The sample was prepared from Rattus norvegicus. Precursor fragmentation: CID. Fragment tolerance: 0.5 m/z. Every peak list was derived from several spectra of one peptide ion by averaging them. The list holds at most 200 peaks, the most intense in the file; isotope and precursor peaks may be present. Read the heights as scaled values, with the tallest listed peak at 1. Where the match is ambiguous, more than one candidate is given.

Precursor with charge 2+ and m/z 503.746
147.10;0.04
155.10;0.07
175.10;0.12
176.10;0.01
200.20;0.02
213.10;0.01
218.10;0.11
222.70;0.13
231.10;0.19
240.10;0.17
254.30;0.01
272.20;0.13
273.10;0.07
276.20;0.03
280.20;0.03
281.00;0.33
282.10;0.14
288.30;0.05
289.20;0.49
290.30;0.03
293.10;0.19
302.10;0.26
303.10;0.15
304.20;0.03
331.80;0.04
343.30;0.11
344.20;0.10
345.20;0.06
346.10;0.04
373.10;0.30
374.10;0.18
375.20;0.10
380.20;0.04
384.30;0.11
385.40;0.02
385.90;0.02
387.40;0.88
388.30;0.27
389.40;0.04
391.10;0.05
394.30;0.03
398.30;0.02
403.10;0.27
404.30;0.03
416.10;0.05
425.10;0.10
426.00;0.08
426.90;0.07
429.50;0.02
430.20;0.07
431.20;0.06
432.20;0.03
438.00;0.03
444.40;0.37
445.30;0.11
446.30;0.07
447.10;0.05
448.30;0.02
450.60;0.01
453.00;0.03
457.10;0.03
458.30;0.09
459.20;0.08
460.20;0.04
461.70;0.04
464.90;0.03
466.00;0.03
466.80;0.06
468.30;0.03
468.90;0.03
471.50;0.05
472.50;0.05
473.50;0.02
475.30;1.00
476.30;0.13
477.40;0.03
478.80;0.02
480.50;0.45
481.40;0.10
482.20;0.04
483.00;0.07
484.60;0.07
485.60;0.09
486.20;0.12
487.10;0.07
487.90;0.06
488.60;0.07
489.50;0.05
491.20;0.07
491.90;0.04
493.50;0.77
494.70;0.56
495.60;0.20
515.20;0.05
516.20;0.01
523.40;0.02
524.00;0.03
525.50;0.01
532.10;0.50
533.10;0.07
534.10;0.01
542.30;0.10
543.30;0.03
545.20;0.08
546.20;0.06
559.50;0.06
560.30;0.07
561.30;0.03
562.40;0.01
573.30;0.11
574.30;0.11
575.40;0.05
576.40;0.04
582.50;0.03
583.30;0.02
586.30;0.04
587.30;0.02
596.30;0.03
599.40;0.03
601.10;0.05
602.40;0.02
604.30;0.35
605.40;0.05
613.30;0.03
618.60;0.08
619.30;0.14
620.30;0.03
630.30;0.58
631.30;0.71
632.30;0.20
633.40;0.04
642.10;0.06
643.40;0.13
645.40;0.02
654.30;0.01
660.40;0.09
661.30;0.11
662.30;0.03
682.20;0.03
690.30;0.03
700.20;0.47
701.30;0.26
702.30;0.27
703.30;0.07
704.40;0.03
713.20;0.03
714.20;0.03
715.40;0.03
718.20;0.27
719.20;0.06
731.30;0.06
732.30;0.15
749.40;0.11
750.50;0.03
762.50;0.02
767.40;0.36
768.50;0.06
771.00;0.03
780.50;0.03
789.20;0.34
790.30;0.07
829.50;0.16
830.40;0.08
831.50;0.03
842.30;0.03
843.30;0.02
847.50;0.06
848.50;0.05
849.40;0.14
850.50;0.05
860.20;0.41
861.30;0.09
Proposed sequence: Q[-17.0265]QYESVAAK [99%]
Calculated monoisotopic mass: 1005.4767 Da; Share of listed intensity explained: 31%; Backbone bonds with an ion: 7 of 8; Protein's organism: Rattus norvegicus; Order not shown by the fragments: Q1-Q2
Peaks accounted for: y1 (147.10), y2 (218.10), b2 (240.10), y3-NH3 (272.20), y3 (289.20), y7^2 (384.30), b3 (403.10), b3 13C (404.30), y5 (475.30), y5 13C (476.30), b4 (532.10), b4 13C (533.10), y6 (604.30), y6 13C (605.40), b5 (619.30), b5 13C (620.30), b6-H2O (700.20), b6-H2O 13C (701.30), b6 (718.20), b6 13C (719.20), y7 (767.40), y7 13C (768.50), b7 (789.20), b7 13C (790.30), b8 (860.20), b8 13C (861.30)